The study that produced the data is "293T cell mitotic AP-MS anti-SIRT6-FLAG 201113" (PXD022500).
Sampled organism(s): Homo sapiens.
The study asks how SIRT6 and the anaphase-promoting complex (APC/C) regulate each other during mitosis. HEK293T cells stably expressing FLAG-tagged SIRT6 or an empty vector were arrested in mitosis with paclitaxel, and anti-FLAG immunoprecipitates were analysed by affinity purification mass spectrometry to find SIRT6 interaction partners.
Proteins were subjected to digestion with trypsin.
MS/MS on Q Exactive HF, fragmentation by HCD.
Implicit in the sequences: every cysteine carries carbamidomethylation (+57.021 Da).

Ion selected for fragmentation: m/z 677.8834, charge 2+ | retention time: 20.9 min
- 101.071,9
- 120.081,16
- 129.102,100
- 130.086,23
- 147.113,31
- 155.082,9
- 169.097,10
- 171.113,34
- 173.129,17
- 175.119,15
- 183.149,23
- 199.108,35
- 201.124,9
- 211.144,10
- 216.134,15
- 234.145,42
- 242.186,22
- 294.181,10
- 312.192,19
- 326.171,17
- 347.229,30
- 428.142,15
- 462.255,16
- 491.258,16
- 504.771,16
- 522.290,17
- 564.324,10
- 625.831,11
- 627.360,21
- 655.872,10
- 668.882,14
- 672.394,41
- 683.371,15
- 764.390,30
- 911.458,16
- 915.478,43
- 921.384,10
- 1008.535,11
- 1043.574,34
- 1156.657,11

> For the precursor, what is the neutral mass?
Neutral mass = 2 × (m/z − 1.00728) = 1353.752 Da.

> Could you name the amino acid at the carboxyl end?
K, lysine.

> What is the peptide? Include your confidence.
TPIKNEPIDLSK
Certainty: 99%

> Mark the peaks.
129.102: y1-H2O, 130.086: y1-NH3, 147.113: y1, 171.113: a2, 173.129: int(LS-CO), 183.149: int(PI-CO), 199.108: b2, 201.124: int(LS), 211.144: int(PI), 216.134: y2-H2O, 234.145: y2, 242.186: int(IK), 294.181: b3-H2O, 312.192: b3, 326.171: int(PID), 347.229: y3, 462.255: y4, 504.771: b9^2+, 522.290: y9^2+, 627.360: y11^2+, 668.882: prec-H2O^2+, 672.394: y6, 683.371: b6, 915.478: y8, 1008.535: b9, 1043.574: y9, 1156.657: y10

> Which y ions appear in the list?
y1, y2, y3, y4, y6, y8, y9, y10 and y11.

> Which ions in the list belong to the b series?
b2, b3, b6 and b9.

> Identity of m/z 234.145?
The ion y2 accounts for m/z 234.145: the last 2 residues (SK), charge 1+.